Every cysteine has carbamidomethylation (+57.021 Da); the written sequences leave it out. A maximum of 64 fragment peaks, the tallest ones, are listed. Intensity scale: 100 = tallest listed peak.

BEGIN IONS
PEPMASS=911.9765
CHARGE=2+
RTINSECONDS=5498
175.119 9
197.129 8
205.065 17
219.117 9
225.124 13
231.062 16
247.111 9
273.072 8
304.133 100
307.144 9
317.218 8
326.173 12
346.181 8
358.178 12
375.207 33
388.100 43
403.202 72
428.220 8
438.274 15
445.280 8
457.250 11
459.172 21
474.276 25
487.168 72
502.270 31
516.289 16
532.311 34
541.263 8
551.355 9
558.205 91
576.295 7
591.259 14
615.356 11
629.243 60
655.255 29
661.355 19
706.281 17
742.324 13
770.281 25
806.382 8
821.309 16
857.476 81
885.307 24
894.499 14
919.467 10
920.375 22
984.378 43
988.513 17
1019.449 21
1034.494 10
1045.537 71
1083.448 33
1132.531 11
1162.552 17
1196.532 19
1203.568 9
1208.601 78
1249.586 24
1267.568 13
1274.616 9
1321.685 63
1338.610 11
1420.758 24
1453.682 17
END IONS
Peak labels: y3 +GIK (317.218), y4 +Q (445.280), y5 +S (532.311), y6 +E (661.355), y8 +PV (857.476), y9 +M (988.513), y10 +G (1045.537), y11 +Y (1208.601), y12 +I (1321.685), y13 +V (1420.758), b3 +VGM[+15.9949] (304.133), b4 +V (403.202), b5 +V (502.270), b6 +I (615.356), b5-CH4SO (438.274), b6-CH4SO (551.355), a4 (375.207), a5 (474.276), int(PVE) (326.173), int(M[+15.9949]VV) (346.181), int(PVESQ) (541.263)
Putative peptide: VGM[+15.9949]VVIYGMPVESQGIK, probability 99%
Modifications: oxidation on M3 | Monoisotopic mass: 1821.9369 Da | Precursor mass error: +0.9 ppm | Matched intensity: 46% | Measured neutral mass: 1821.938 Da | Residues the ladder does not order: V1-M3, P10-V11, G15-K17

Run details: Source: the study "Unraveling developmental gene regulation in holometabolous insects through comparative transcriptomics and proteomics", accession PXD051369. Organism: Bombyx mori. Sample conditions: material: whole animal; time: pupa, day 3 post-pupation; stage: pupa. The peptides result from digestion with trypsin. The mass spectrometer used was Orbitrap Exploris 480, with HCD as the fragmentation method.